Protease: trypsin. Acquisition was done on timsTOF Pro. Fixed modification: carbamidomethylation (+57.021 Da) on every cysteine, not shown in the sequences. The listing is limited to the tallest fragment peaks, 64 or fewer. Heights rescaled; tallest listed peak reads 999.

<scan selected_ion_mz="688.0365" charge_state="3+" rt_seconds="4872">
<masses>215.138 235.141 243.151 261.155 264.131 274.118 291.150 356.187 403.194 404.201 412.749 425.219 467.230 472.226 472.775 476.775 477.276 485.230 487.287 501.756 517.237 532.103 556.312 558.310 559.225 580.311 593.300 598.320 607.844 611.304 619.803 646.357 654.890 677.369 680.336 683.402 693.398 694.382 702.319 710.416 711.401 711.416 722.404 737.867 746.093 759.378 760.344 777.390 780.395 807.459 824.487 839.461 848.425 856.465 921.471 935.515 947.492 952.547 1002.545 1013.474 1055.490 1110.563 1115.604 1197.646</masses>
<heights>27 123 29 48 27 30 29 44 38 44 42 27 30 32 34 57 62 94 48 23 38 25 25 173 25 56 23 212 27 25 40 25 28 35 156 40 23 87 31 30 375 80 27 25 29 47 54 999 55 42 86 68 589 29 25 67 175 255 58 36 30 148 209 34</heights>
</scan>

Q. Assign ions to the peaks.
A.
261.155,y2
593.300,y5
680.336,y6
777.390,y7
848.425,y8
947.492,y9
1110.563,y10
598.320,b5
711.401,b6
824.487,b7
952.547,b8
1115.604,b9
759.378,y7-H2O
611.304,y11-NH3++
580.311,b5-H2O
693.398,b6-H2O
694.382,b6-NH3
807.459,b7-NH3
935.515,b8-NH3
1197.646,b10-NH3
215.138,a2
517.237,internal PSFNA

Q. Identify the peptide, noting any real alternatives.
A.
  IEINQLLQYVAPSFNANK [high, 99%]

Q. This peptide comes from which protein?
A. Iron complex outermembrane recepter protein (SAMN05444388_105210, A0A1M5P2F0), residues 174 to 191.

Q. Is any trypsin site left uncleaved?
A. None were missed.